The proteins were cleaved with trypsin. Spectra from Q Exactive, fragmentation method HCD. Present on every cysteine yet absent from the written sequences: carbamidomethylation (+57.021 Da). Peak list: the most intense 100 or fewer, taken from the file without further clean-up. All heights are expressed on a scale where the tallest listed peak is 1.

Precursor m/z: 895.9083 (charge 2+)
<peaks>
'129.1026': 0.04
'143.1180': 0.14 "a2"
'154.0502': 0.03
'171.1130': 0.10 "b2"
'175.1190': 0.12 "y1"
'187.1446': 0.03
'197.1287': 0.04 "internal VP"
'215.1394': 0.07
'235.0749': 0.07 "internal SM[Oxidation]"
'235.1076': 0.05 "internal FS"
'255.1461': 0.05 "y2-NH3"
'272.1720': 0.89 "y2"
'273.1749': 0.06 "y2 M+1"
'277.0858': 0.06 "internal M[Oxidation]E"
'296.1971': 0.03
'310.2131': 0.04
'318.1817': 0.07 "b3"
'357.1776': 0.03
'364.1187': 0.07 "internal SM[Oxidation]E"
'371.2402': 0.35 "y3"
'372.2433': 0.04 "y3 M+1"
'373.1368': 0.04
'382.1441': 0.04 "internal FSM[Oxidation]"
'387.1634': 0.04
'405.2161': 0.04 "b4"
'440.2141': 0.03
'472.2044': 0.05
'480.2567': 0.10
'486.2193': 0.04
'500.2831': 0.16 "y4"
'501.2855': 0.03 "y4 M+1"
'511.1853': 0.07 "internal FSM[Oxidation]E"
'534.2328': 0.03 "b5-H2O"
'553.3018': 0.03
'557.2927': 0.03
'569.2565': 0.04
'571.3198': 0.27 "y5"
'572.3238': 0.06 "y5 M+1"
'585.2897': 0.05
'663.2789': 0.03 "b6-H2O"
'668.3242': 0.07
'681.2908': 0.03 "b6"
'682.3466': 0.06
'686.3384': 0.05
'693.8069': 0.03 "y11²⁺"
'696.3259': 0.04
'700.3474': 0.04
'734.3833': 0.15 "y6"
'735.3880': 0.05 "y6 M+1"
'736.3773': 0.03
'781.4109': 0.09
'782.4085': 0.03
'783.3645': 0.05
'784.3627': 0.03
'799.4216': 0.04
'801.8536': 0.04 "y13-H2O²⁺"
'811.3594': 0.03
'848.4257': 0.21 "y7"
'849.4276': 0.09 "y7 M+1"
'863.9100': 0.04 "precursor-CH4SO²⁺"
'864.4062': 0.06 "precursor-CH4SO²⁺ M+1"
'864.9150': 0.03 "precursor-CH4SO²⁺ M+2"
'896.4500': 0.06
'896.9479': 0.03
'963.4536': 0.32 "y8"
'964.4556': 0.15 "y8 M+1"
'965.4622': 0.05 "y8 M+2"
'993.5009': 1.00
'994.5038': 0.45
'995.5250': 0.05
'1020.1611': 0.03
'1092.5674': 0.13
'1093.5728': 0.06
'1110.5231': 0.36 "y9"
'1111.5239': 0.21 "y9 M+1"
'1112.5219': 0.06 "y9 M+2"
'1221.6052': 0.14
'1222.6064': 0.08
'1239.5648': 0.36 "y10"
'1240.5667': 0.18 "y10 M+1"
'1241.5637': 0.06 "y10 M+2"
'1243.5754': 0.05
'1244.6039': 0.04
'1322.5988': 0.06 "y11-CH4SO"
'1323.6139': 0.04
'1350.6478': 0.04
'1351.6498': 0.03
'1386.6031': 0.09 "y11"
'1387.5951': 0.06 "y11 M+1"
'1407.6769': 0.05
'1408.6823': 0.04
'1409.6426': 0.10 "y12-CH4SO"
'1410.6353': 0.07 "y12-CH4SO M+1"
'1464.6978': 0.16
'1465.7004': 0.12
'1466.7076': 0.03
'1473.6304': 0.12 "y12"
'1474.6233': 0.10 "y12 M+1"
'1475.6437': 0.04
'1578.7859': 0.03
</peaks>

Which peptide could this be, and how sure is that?
GIFSM[Oxidation]EFDNYAEVPR, probability 99%
Further peaks fit a co-eluting peptide: LTIGGEEVPLSTDGTFR/2 at m/z 896.46, with b2 215.1394, y4 480.2567, b7 700.3474, y7 783.3645, b8 799.4216, y8 896.4500, y9 993.5009, y10 1092.5674, y11 1221.6052, y12 1350.6478, y13 1407.6769, y14 1464.6978